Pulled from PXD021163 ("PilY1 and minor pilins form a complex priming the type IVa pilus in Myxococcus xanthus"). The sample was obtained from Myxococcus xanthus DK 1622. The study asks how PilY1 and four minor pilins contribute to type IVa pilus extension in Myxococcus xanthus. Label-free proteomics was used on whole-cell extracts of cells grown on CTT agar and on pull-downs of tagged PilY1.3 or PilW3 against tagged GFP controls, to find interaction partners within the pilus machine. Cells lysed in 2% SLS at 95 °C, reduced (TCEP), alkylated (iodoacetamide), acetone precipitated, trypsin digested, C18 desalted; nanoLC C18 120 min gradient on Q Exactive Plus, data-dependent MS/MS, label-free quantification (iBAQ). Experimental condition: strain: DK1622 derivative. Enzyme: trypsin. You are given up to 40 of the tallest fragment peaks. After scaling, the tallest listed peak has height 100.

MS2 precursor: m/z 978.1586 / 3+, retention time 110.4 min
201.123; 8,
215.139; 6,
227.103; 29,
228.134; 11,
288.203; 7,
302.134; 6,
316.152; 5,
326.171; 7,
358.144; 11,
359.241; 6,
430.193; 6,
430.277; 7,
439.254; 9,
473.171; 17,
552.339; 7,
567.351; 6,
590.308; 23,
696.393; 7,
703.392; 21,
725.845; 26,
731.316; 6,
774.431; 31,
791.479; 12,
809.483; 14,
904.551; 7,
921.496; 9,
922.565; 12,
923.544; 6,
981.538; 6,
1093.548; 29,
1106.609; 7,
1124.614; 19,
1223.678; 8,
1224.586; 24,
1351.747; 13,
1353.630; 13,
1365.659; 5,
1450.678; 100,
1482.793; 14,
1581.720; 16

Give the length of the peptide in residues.
A total of 26 residues.

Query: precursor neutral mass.
2931.454 Da, calculated as (m/z − 1.00728) × 3.

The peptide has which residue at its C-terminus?
That is arginine (R).

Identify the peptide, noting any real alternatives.
ELKPDLIISDVQMPEMDGFALC(+57.02)AAIR (near certain)

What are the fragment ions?
internal IS (201.123) | a2 (215.139) | internal PE (227.103) | internal VQ (228.134) | y2 (288.203) | internal SDV (302.134) | internal ISD (316.152) | internal PDL (326.171) | internal MPE (358.144) | y3 (359.241) | internal SDVQ (430.193) | y4 (430.277) | internal PDLI (439.254) | internal PEMD (473.171) | internal PDLII (552.339) | y5 (590.308) | b6 (696.393) | y6 (703.392) | y13++ (725.845) | y7 (774.431) | b7 (809.483) | b8-H2O (904.551) | y8 (921.496) | b8 (922.565) | y10 (1093.548) | b10-H2O (1106.609) | b10 (1124.614) | b11 (1223.678) | y11 (1224.586) | b12 (1351.747) | y12 (1353.630) | y13 (1450.678) | b13 (1482.793) | y14 (1581.720)

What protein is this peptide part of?
Response regulator CheY4 (cheY4, Q1D8X2), residues 44 to 69.

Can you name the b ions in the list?
b6, b7, b8, b10, b11, b12 and b13.

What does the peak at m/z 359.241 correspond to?
That's y3 at m/z 359.241, in other words the last 3 residues (AIR), charge 1+.